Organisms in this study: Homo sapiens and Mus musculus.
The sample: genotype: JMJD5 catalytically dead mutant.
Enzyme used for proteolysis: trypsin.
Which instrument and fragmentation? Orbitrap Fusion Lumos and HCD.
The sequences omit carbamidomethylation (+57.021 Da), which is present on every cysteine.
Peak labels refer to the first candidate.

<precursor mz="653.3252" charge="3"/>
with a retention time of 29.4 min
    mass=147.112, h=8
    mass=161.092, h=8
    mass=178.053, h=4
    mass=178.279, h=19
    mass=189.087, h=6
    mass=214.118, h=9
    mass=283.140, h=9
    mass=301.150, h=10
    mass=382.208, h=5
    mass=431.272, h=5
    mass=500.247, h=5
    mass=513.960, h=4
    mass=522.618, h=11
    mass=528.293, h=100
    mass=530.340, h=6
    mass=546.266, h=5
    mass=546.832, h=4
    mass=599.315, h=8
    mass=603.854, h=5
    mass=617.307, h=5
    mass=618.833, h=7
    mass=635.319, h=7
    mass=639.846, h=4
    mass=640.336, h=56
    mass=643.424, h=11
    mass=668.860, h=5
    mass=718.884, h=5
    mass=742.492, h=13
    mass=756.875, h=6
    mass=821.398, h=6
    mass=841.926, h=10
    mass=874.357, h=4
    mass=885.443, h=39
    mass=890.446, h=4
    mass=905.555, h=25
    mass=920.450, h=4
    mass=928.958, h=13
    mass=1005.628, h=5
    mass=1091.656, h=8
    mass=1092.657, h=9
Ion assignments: y1 (147.112), a2 (161.092), b2 (189.087), y11^2+ (756.875), y14^2+ (885.443), y15-NH3^2+ (920.450), y15^2+ (928.958)
Assignment: TSSGLYIFRNEREEEK
Reliability: very likely
Molecular formula: C84H132N24O30
Mass error: -0.2 ppm
Explained intensity: 18%
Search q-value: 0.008
Protein match: Breast cancer type 2 susceptibility protein (BRCA2, P51587)
Protein positions: 2834-2849
Precursor neutral mass: 1956.954 Da